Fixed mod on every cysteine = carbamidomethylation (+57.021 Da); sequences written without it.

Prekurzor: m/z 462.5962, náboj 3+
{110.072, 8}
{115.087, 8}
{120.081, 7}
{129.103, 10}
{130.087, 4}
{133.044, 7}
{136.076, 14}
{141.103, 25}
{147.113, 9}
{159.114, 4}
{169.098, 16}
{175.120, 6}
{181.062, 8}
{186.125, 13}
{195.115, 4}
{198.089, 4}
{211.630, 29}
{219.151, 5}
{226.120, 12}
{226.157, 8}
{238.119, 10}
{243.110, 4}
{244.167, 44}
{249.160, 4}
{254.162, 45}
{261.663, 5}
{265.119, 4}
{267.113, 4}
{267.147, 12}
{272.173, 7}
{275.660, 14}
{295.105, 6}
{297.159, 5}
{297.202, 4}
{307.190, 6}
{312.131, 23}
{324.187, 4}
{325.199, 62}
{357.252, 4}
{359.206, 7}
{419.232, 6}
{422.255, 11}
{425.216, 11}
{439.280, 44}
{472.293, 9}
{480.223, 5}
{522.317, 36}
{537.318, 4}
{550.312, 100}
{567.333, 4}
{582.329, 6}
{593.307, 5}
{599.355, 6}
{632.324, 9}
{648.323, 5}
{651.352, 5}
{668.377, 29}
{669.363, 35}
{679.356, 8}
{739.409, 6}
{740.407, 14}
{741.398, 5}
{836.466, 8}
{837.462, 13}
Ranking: {"RPAPQPAS[Dehydrated]GANIPK": "90%"}
Modifications: dehydration on S8; Molecular formula: C61H100N20O17; Mass error: +6.7 ppm; Bond coverage: 10 of 13; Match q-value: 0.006; Protein match: Triacylglycerol hydrolase DDHD2 (DDHD2, O94830); Protein positions: 452-465; Taxon: Homo sapiens
Fragment matches:
147.113 y1
244.167 y2
357.252 y3
599.355 y6
668.377 y7
739.409 y8
836.466 y9
254.162 b2
325.199 b3
422.255 b4
211.630 b4++
550.312 b5
275.660 b5++
324.187 b6++
129.103 y1-H2O
130.087 y1-NH3
226.157 y2-H2O
582.329 y6-NH3
651.352 y7-NH3
307.190 b3-H2O
267.147 b5-NH3++
297.202 a3
522.317 a5
141.103 PA-CO internal
169.098 PA internal
198.089 AS[Dehydrated]G internal
226.120 PQ internal
238.119 PAS[Dehydrated] internal
243.110 GAN internal
297.159 APQ internal
312.131 S[Dehydrated]GAN internal
480.223 PAS[Dehydrated]GAN internal

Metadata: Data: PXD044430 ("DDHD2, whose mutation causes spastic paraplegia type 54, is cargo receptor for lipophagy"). Species sampled: Homo sapiens. Recorded for this sample: strain: 293T; material: cell lysate; genotype: FLAG-DDHD2 overexpression; treatment: oleic acid; extract: anti-FLAG immunoprecipitation. Cleavage enzyme: trypsin. Fragmentation was carried out by HCD, with Orbitrap Fusion Lumos as the instrument.